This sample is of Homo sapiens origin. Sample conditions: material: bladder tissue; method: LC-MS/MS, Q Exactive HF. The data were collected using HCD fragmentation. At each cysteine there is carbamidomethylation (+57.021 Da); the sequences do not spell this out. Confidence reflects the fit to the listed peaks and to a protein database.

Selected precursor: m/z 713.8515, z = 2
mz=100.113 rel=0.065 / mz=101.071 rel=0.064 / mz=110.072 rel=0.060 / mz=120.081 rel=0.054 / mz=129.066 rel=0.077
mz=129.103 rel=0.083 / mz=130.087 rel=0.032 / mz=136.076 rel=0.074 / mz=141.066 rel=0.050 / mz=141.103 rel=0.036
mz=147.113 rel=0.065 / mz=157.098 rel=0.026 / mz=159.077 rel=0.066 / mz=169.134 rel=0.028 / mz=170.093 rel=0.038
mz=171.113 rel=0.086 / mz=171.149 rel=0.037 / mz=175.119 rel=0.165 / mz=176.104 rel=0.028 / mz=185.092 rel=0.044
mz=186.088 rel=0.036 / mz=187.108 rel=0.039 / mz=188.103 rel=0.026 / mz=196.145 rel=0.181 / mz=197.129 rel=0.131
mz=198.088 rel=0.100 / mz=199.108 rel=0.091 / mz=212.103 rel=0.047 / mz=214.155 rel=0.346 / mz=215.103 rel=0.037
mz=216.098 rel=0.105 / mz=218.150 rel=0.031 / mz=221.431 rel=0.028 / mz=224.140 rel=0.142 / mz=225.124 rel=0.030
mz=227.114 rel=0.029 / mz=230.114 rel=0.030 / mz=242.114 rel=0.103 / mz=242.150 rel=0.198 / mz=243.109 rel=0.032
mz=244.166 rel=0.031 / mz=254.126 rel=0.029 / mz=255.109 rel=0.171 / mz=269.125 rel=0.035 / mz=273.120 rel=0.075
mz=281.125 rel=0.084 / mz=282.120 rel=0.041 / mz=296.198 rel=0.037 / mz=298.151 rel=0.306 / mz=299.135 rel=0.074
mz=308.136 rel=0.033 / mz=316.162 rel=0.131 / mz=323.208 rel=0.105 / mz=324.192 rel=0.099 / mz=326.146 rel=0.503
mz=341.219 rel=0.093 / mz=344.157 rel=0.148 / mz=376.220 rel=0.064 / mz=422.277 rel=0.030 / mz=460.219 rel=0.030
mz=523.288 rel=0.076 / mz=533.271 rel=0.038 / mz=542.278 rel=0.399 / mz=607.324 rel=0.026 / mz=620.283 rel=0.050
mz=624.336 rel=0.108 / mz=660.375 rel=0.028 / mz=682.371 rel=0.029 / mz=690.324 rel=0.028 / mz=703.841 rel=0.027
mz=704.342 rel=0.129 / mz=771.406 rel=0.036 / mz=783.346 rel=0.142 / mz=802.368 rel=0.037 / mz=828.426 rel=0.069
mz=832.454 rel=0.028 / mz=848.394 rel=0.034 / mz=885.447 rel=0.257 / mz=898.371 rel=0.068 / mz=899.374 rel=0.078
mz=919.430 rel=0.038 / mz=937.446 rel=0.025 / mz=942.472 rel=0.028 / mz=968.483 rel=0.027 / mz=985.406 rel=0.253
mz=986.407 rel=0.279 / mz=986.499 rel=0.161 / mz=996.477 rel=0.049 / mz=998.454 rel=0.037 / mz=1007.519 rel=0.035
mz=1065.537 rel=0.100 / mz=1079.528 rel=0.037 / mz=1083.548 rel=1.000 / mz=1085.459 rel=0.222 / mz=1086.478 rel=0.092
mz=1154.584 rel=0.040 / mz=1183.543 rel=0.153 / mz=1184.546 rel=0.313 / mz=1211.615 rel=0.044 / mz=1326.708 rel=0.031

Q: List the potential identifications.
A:
  GGTGAPTGGFTFGTAK (confidence 99%)

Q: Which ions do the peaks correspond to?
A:
* 120.081 = immonium F
* 129.103 = y1-H2O
* 130.087 = y1-NH3
* 147.113 = y1
* 188.103 = a3
* 198.088 = b3-H2O
* 212.103 = TGA-H2O internal
* 216.098 = b3
* 218.150 = y2
* 230.114 = TGA internal
* 255.109 = b4-H2O
* 273.120 = b4
* 316.162 = a5
* 326.146 = b5-H2O
* 344.157 = b5
* 376.220 = y4
* 460.219 = PTGGF internal
* 523.288 = y5
* 533.271 = y11-H2O^2
* 542.278 = y11^2
* 624.336 = y6
* 771.406 = y7
* 828.426 = y8
* 885.447 = y9
* 968.483 = y10-H2O
* 986.499 = y10
* 1065.537 = y11-H2O
* 1083.548 = y11
* 1154.584 = y12
* 1211.615 = y13

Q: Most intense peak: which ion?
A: That peak, m/z 1083.548, is y11: the last 11 residues (PTGGFTFGTAK), charge 1+.

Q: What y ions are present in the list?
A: y1, y2, y4, y5, y6, y7, y8, y9, y10, y11, y12 and y13.